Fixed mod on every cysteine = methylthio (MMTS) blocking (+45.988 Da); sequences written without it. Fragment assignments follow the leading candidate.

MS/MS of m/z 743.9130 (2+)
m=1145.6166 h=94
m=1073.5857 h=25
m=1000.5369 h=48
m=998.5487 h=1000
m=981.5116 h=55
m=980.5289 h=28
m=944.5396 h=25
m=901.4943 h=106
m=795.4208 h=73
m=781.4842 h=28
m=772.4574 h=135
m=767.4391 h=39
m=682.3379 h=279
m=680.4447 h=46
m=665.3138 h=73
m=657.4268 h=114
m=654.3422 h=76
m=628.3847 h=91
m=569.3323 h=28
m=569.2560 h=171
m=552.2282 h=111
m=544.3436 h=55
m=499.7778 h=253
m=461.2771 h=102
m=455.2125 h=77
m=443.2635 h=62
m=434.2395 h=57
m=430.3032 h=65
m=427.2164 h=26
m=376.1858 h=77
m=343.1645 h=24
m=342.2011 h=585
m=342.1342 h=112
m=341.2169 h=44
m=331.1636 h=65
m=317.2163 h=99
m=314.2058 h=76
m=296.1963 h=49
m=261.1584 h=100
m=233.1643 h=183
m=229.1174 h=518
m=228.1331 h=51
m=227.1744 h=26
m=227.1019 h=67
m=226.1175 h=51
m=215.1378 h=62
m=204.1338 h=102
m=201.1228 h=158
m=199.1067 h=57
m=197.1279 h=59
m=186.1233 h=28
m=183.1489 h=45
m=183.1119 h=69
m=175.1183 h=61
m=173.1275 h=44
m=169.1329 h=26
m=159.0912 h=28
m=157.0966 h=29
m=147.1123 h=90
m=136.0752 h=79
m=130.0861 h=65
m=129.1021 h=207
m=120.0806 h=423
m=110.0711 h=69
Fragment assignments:
120.08	immonium F
129.10	y1-18
130.09	y1-17
147.11	y1
186.12	y2-18
199.11	internal PE-28
201.12	a2
204.13	y2
227.10	internal PE
227.17	internal IL
228.13	internal LN
229.12	b2
233.16	internal LF-28
261.16	internal LF
314.21	a3
317.22	y3
341.22	internal LNI
342.20	b3
376.19	internal DLF
430.30	y4
455.21	internal PEDL
499.78	y9(2+)
544.34	y5
569.26	internal PEDLN
657.43	y6
682.34	internal PEDLNI
772.46	y7
901.49	y8
980.53	y9-18
998.55	y9
1145.62	y10
Possible peptides:
- LDLFPEDLNILGK (0.99)
PTMs: none; Chemical formula: C69H111N15O21; Theoretical neutral mass: 1485.8079 Da; Error: +2.4 ppm; Share of listed intensity explained: 74%; Bond coverage: 11 of 12; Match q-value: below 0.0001; From protein: Adenylosuccinate synthetase (ADE12, P80210); Position in protein: 360-372; Observed mass: 1485.811 Da; Residues the ladder does not order: L1-D2

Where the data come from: Sample source (organism): Saccharomyces cerevisiae. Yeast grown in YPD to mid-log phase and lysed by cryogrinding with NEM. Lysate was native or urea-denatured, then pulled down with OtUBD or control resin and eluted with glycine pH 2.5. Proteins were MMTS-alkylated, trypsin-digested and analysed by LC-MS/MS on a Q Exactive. Experimental condition: material: whole cell lysate, affinity pulldown eluate; medium: YPD; time: mid-exponential phase. The protein sample was treated with trypsin for digestion. For these measurements the instrument was Q Exactive.